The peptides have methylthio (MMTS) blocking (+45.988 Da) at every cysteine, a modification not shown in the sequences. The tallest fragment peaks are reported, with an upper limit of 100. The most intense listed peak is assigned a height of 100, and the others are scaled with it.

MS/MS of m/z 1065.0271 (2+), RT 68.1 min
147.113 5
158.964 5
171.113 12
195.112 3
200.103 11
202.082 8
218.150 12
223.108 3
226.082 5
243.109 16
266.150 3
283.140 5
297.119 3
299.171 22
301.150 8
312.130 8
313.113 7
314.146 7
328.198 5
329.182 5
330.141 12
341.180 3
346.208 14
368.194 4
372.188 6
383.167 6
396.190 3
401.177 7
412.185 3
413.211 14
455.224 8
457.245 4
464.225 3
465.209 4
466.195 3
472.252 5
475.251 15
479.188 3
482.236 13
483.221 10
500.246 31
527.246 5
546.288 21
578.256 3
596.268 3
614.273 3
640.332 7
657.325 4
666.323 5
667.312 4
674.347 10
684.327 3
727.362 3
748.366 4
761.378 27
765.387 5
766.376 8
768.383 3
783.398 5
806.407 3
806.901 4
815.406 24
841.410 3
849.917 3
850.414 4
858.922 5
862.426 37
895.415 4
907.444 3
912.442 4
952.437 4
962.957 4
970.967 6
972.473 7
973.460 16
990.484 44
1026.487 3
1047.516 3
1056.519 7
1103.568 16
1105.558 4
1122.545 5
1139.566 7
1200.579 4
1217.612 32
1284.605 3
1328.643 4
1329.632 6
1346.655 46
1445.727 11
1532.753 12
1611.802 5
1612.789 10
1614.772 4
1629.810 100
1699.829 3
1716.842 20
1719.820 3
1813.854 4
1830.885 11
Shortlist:
  VAQNSPSVENIQTSQAEQAK, near certain, 99%
PTMs: none
Chemical formula: C87H145N27O35
Calculated monoisotopic mass: 2128.0396 Da
Bond coverage: 18 of 19
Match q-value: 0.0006
Protein: PHD finger protein 3 (PHF3, Q92576)
Residues: 1718-1737
Protein's organism: Homo sapiens
Precursor neutral mass: 2128.040 Da
Order not shown by the fragments: V1-A2
Assignments:
147.113: y_1 +K
218.150: y_2 +A
346.208: y_3 +Q
475.251: y_4 +E
546.288: y_5 +A
674.347: y_6 +Q
761.378: y_7 +S
862.426: y_8 +T
990.484: y_9 +Q
1103.568: y_10 +I
1217.612: y_11 +N
1346.655: y_12 +E
1445.727: y_13 +V
1532.753: y_14 +S
1629.810: y_15 +P
815.406: y_15^2
1716.842: y_16 +S
858.922: y_16^2
1830.885: y_17 +N
171.113: b_2 +VA
299.171: b_3 +Q
413.211: b_4 +N
500.246: b_5 +S
684.327: b_7 +PS
783.398: b_8 +V
912.442: b_9 +E
1026.487: b_10 +N
1139.566: b_11 +I
328.198: y_3-H2O
329.182: y_3-NH3
457.245: y_4-H2O
657.325: y_6-NH3
972.473: y_9-H2O
973.460: y_9-NH3
1200.579: y_11-NH3
1328.643: y_12-H2O
1329.632: y_12-NH3
1611.802: y_15-H2O
1612.789: y_15-NH3
806.407: y_15-H2O^2
806.901: y_15-NH3^2
849.917: y_16-H2O^2
850.414: y_16-NH3^2
1813.854: y_17-NH3
970.967: y_18-H2O^2
396.190: b_4-NH3
482.236: b_5-H2O
483.221: b_5-NH3
666.323: b_7-H2O
765.387: b_8-H2O
766.376: b_8-NH3
895.415: b_9-NH3
1122.545: b_11-NH3
472.252: a_5
1056.519: prec-NH3^2
200.103: internal AQ
202.082: internal NS
243.109: internal QN
312.130: internal QNS-H2O
314.146: internal AQN
330.141: internal QNS
401.177: internal AQNS
527.246: internal PSVEN
640.332: internal PSVENI

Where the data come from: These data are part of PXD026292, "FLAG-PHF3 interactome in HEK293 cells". In terms of species, the sample is from Homo sapiens. Digest: trypsin. Acquisition: HCD on Q Exactive.